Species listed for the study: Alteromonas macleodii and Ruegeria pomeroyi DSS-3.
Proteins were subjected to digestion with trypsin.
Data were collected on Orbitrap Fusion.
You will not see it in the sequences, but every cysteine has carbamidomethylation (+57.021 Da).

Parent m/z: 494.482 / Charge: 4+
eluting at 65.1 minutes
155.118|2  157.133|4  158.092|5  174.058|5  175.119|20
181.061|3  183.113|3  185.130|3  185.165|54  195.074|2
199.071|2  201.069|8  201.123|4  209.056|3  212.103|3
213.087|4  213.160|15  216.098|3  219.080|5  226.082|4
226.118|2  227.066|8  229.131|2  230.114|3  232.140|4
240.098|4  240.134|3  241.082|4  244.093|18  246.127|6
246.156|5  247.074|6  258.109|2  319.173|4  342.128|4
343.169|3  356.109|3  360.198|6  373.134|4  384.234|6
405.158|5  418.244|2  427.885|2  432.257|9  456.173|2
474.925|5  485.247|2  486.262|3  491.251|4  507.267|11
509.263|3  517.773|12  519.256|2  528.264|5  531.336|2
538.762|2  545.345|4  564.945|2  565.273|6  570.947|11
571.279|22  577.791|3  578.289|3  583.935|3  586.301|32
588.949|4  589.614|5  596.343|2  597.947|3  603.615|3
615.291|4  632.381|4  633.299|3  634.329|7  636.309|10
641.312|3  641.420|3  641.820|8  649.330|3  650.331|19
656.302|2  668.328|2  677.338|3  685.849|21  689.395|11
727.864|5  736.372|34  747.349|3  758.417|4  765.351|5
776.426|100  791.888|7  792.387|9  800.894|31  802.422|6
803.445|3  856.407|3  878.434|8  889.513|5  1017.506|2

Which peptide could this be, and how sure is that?
MDQETAQHRLEEFNAR (very strong, 99%)

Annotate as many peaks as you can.
158.092 → y1-NH3+
175.119 → y1+
219.080 → a2+
229.131 → y2-NH3+
246.156 → y2+
247.074 → b2+
343.169 → y3-NH3+
360.198 → y3+
373.134 → int(DQE)
491.251 → y12+++
507.267 → y4+
509.263 → y8-NH3++
517.773 → y8++
577.791 → y9-NH3++
578.289 → y9-NH3++ M+1
586.301 → y9++
615.291 → y15+++
636.309 → y5+
641.820 → y10-NH3++
650.331 → y10++
677.338 → y11-NH3++
685.849 → y11++
727.864 → y12-NH3++
736.372 → y12++
765.351 → y6+
791.888 → y13-H2O++
792.387 → y13-NH3++
800.894 → y13++
856.407 → y14-NH3++
878.434 → y7+
1017.506 → y8-NH3+
Apparently also in the isolation window: VISGSILSGR (2+, m/z 494.79): b2+ 213.160, y2+ 232.140, y3+ 319.173, y4+ 432.257, y7+ 689.395, y8+ 776.426, y9+ 889.513